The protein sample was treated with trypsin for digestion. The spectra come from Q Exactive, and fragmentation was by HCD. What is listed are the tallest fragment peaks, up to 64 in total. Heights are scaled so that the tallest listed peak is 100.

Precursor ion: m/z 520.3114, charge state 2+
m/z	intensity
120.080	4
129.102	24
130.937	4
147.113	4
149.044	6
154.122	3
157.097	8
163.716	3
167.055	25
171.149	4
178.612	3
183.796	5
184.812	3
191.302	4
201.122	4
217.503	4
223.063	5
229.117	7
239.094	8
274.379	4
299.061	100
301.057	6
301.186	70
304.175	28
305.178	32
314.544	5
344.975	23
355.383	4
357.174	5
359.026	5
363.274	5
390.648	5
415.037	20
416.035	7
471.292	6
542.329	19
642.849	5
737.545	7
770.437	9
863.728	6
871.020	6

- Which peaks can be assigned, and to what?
  y1 147.113 | y3 301.186 | y5 471.292 | y6 542.329 | y8 770.437 | b2 157.097 | a2 129.102 | internal DIAG 357.174

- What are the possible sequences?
  GVLDIAGLPGK [0.99]

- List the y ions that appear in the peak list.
  y1, y3, y5, y6 and y8.